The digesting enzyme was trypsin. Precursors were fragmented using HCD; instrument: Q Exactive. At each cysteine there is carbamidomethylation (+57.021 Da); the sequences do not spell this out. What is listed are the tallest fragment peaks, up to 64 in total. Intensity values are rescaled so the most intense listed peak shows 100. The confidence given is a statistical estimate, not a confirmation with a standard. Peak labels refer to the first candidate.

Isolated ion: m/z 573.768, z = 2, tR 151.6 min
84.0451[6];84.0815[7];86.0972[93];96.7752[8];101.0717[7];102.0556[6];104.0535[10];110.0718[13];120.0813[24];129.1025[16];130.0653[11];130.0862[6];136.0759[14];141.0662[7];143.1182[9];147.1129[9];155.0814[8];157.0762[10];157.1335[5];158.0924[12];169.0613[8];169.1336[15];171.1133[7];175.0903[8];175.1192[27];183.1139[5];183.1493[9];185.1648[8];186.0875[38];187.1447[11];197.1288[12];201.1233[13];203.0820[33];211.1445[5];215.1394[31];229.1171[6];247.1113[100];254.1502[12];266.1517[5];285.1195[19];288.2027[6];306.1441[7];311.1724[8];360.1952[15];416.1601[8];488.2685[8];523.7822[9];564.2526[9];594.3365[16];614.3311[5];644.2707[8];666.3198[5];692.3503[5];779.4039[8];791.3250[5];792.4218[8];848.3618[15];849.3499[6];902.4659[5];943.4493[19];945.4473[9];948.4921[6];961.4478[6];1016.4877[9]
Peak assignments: 285.1195 (y2 +HE), 416.1601 (y3 +M), 644.2707 (y5 +EV), 848.3618 (y7 +GF), 961.4478 (y8 +L), 186.0875 (b2 +AN), 169.0613 (b2-NH3), 158.0924 (a2), 84.0451 (Imm-E-H2O), 86.0972 (Imm-L/I), 102.0556 (Imm-E), 104.0535 (Imm-M), 110.0718 (Imm-H), 120.0813 (Imm-F)
Likeliest peptide: ANLGFEVMHE (confidence 99%)
Molecular formula: C50H75N13O16S | Matched intensity: 31% | Bonds covered: 5 of 9 | Precursor neutral mass: 1145.521 Da | Specificity: one end was not made by the enzyme